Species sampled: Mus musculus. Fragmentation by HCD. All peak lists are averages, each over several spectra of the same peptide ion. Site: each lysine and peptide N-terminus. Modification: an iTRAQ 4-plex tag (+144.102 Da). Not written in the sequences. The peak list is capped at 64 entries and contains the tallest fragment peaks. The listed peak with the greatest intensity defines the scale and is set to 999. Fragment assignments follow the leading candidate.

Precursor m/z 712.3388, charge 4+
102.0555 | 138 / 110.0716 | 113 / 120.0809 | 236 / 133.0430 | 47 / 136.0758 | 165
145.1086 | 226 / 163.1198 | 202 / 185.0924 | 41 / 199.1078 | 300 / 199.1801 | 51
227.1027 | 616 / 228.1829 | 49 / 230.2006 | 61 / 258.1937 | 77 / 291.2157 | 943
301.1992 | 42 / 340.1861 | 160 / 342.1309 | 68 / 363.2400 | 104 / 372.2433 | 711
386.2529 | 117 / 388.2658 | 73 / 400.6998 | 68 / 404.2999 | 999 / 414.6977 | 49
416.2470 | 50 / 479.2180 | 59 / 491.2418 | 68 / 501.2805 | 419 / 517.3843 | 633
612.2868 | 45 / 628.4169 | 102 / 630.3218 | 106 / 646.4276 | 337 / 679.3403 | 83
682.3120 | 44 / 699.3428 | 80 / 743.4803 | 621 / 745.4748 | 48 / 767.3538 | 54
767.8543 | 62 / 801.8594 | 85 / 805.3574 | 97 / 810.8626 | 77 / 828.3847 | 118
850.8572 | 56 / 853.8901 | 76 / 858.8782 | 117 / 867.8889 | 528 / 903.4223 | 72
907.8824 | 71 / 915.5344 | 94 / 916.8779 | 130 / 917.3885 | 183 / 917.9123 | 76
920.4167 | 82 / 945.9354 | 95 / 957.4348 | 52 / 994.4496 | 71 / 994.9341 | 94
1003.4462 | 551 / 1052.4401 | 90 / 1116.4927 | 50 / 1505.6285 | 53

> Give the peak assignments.
291.22 = y1, 404.30 = y2, 517.38 = y3, 646.43 = y4, 743.48 = y5, 372.24 = y5 2+, 915.53 = y7, 258.19 = b1, 386.25 = b3, 501.28 = b4, 630.32 = b5, 916.88 = b15 2+, 1052.44 = b18 2+, 628.42 = y4-H2O, 363.24 = y5-H2O 2+, 699.34 = b6-H3PO4, 828.38 = b7-H3PO4, 957.43 = b8-H3PO4, 767.35 = b13-H3PO4 2+, 810.86 = b14-H3PO4 2+, 850.86 = b14-H2O 2+, 867.89 = b15-H3PO4 2+, 945.94 = b17-H3PO4 2+, 1003.45 = b18-H3PO4 2+, 1116.49 = b20-H3PO4 2+, 230.20 = a1, 199.11 = internal PE-CO, 227.10 = internal PE, 340.19 = internal PEI, 342.13 = internal DPE, 102.06 = imm(E), 120.08 = imm(F), 145.11 = intact tag, 767.85 = b13-H3PO4 2+ isotope, 917.39 = b15 2+ isotope

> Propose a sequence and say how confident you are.
1. LGADES[Phospho]EEEGRSFSNVGDPEIIK [firm]

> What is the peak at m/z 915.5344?
The peak at m/z 915.5344 belongs to y7, i.e. the last 7 residues (GDPEIIK), charge 1+.